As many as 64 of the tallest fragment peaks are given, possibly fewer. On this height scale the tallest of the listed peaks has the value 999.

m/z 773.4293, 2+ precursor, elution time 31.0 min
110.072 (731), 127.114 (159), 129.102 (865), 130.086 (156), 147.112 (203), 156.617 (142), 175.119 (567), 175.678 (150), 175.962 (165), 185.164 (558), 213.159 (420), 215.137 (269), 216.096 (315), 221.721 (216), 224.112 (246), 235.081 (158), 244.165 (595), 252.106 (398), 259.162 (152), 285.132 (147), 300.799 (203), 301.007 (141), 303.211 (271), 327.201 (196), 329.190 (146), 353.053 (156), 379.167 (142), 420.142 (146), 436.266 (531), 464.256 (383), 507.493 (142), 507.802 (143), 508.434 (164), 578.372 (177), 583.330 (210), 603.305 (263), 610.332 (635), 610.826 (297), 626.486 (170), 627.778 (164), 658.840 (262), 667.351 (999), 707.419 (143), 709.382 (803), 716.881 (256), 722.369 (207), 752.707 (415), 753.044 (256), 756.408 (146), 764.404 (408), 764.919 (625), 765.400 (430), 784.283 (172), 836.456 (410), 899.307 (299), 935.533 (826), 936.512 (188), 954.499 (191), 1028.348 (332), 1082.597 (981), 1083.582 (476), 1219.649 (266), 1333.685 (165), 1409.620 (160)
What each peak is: 147.11 [y1], 303.21 [y2], 578.37 [y4], 707.42 [y5], 836.46 [y6], 935.53 [y7], 1082.60 [y8], 1219.65 [y9], 610.33 [y9^2], 1333.69 [y10], 667.35 [y10^2], 716.88 [y11^2], 213.16 [b2], 327.20 [b3], 464.26 [b4], 129.10 [y1-H2O], 130.09 [y1-NH3], 658.84 [y10-NH3^2], 185.16 [a2], 436.27 [a4], 764.92 [parent-NH3^2], 224.11 [int NH-CO], 252.11 [int NH], 285.13 [int HF], 110.07 [imm(H)]
Likeliest peptide: LVNHFVEEFKRK (high, 99%)
Matched intensity: 52%; Source protein: Heat shock 70 kDa protein 1A (HSPA1A, P0DMV8); Stretches of unproven order: F9-K10

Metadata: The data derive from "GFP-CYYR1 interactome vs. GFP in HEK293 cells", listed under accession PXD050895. Sample from Homo sapiens. Conditions of this sample: strain: HEK293; material: cell lysate; extract: GFP-Trap affinity pull-down. Cleavage enzyme: trypsin. The instrument in this experiment was Q Exactive HF-X; ions were fragmented by HCD.